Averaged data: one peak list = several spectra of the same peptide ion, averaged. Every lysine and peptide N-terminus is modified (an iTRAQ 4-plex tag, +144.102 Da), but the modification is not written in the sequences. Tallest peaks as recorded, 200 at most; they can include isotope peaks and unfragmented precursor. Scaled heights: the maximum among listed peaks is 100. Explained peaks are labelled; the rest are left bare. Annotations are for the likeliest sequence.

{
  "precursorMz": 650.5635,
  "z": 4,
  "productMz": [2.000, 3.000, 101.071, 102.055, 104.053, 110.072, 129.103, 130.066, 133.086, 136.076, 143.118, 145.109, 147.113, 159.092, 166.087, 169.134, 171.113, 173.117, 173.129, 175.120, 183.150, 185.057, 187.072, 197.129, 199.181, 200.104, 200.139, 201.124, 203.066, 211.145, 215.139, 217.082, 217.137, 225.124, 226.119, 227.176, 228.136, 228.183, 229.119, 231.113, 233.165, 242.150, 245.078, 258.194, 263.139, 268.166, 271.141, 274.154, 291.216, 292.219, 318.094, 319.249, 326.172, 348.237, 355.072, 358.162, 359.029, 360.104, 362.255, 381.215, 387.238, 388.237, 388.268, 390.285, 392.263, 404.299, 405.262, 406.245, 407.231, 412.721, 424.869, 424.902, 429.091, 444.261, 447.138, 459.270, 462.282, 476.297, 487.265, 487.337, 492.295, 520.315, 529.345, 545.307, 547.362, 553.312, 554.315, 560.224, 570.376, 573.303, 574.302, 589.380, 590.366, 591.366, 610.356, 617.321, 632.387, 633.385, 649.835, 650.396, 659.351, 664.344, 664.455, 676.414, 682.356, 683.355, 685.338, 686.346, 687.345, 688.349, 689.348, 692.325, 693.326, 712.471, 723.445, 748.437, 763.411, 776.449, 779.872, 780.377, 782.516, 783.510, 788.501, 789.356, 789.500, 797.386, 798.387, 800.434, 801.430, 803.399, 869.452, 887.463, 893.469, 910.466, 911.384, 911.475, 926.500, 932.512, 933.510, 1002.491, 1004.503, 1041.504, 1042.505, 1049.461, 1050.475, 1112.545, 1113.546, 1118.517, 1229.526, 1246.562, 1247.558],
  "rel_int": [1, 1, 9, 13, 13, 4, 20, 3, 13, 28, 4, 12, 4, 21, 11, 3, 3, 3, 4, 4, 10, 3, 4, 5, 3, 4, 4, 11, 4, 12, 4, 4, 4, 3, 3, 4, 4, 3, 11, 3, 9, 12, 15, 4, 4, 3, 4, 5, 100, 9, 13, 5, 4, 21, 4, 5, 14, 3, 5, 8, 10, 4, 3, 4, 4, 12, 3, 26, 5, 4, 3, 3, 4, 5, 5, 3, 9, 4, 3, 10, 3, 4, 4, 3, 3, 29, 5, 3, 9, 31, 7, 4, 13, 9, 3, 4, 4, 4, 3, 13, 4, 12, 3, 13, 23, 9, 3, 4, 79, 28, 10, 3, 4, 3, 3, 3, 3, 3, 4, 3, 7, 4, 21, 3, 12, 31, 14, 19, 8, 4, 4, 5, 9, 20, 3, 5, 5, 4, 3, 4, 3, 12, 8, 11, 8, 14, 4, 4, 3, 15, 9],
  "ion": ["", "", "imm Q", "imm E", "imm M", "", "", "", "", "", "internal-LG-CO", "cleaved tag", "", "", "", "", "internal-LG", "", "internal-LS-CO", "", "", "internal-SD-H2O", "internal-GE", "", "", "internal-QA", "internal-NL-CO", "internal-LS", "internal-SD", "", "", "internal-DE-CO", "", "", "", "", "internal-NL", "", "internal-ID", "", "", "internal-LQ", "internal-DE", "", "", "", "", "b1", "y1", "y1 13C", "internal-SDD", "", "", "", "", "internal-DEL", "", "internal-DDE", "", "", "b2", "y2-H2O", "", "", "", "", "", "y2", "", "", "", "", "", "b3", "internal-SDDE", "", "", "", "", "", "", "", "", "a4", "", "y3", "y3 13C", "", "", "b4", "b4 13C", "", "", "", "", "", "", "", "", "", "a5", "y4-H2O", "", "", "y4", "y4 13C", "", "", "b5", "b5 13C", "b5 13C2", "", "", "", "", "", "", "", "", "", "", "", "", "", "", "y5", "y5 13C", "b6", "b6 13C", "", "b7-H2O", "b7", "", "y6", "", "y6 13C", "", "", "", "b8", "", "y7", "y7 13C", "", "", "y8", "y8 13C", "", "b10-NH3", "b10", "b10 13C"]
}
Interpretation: ELGENLSDDELQAMIDEFDK
Reliability: 0.99
Chemical formula: C105[13C]6H175N25[15N]2O42S | Intensity explained: 57% | Cleavages seen: 17 of 19 | Stretches of unproven order: D9-E10, L11-Q12

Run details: Derived from Plasmodium falciparum. Fragmentation type: HCD.